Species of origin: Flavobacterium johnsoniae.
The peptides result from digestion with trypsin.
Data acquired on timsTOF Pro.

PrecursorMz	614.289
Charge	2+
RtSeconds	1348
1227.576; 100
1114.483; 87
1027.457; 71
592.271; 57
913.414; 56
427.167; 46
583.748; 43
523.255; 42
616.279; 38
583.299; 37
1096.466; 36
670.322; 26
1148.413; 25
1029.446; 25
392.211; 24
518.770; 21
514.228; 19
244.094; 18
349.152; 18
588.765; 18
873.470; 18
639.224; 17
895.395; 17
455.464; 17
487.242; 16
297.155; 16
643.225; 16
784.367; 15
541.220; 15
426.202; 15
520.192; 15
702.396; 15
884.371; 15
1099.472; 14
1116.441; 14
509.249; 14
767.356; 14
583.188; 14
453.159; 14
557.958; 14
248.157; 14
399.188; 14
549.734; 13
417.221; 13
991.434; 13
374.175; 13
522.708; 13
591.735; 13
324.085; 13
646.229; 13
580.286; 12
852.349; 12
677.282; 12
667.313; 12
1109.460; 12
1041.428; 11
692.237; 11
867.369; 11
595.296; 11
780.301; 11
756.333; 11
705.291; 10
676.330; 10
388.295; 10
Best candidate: ISNENFMSGTK
Confidence in the match: 99%
PTMs: none; Molecular formula: C51H82N14O19S; Monoisotopic mass: 1226.5601 Da; Intensity explained: 32%; Bond coverage: 8 of 10; Source protein: Iron complex outermembrane recepter protein (SAMN05444388_10784, A0A1M5QLZ0); Species: Flavobacterium johnsoniae; Neutral mass: 1226.563 Da
Peak identities: 248.157 -> y2, 297.155 -> b3-H2O, 392.211 -> y4, 426.202 -> b4-H2O, 514.228 -> y9 2+, 523.255 -> y5, 541.220 -> b5-NH3, 670.322 -> y6, 784.367 -> y7, 895.395 -> y8-H2O, 913.414 -> y8, 1027.457 -> y9, 1096.466 -> y10-H2O, 1114.483 -> y10